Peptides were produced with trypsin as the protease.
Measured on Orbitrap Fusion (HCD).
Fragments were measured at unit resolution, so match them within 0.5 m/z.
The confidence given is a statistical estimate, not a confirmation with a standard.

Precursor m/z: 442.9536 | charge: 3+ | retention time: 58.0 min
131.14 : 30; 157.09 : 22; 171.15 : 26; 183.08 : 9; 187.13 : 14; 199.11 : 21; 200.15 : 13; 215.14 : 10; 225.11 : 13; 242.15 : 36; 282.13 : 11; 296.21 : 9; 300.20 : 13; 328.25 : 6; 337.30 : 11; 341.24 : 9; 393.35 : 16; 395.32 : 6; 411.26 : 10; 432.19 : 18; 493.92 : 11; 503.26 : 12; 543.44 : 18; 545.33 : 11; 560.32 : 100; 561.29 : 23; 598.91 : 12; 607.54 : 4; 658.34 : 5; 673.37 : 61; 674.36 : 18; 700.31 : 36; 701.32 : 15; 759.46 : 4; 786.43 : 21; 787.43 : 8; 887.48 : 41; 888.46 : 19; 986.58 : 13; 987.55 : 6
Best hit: LQVVTLLGSLRK
Posterior probability: 99%
Calculated mass: 1325.8395 Da; Mass error: -0.4 ppm; Matched intensity: 61%; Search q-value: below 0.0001
Annotated peaks: 171.15 is b3++, 225.11 is b2-NH3 or y6+++, 242.15 is b2, 337.30 is y6++, 341.24 is b3, 493.92 is y9++, 503.26 is y4, 543.44 is y10++, 560.32 is y5, 561.29 is y5 isotope, 607.54 is y11++, 673.37 is y6, 674.36 is y6 isotope, 786.43 is y7, 787.43 is y7 isotope, 887.48 is y8, 888.46 is y8 isotope, 986.58 is y9, 987.55 is y9 isotope